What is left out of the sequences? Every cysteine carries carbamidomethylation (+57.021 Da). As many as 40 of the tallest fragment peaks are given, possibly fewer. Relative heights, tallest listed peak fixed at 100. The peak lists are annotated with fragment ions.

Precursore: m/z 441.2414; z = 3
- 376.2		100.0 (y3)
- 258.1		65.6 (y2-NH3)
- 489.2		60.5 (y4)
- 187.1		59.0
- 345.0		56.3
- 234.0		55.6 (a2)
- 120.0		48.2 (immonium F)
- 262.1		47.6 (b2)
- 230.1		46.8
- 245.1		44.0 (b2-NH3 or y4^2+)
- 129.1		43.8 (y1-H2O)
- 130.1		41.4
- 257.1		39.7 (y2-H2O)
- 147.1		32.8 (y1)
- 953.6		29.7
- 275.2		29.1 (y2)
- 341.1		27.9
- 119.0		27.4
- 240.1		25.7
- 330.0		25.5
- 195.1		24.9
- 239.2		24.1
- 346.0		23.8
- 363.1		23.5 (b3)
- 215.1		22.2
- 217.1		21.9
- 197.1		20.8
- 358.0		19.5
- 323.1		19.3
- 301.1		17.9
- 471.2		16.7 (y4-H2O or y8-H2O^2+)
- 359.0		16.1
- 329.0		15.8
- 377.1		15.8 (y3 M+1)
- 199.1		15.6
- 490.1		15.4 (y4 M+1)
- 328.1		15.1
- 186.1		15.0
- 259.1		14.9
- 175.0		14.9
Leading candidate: NFTLDELITQK - 99%
Mods: none; Formula: C59H96N14O20; Monoisotopic mass: 1320.6925 Da; Mass error: +7.4 ppm; Cleavages seen: 6 of 10; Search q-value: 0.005; Neutral mass: 1320.702 Da; Order taken from the database: N1-F2, L4-L7

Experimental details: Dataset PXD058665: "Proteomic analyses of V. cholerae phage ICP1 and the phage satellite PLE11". The study's record names Vibrio cholerae O1 biovar El Tor str. N16961 and Vibrio phage ICP1_2006_E. Sample conditions: strain: ICP1_2006_Dha_E deltaCRISPR deltacas2-3; material: purified ICP1 virions; genotype: PLE-negative host; treatment: infection with ICP1_2006_Dha_E deltaCRISPR deltacas2-3 at MOI 2.5. Proteolysis was carried out with trypsin. Fragmentation: HCD; instrument: Orbitrap Fusion Lumos. Fragment masses are of low resolution, good to about 0.5 m/z.